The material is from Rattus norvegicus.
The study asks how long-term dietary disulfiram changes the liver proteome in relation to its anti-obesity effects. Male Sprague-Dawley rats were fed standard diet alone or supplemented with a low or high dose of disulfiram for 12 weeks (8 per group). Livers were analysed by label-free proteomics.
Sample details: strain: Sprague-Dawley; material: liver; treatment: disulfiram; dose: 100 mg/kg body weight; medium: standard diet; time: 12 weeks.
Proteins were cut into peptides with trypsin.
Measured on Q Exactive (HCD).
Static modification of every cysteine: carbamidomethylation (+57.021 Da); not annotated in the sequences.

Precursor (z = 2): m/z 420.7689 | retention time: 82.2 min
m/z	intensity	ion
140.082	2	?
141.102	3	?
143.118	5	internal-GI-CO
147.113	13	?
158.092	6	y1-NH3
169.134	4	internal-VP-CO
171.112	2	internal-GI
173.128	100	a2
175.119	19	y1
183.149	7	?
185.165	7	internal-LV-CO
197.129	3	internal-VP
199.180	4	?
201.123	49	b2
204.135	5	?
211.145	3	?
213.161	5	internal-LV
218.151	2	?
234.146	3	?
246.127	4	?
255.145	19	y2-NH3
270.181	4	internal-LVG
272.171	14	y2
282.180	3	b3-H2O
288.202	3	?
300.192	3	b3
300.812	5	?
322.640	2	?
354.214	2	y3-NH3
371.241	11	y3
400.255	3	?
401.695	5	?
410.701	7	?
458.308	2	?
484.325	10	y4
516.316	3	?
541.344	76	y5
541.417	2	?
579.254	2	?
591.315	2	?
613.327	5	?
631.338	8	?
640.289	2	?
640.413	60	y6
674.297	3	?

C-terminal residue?
Arginine [R].

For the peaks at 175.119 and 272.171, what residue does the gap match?
A difference of 97.052 is observed; it matches proline (P), residue mass 97.053.

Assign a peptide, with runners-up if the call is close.
1. SLVGIVPR - confident, 99%

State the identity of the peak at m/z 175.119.
m/z: 175.119 | Ion: y1 | Description: the last residue (R), charge 1+

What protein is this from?
Dehydrogenase/reductase (SDR family) member 7 (Dhrs7l1, Q6I7R1), residues 189 to 196.

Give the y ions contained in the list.
y1, y2, y3, y4, y5 and y6.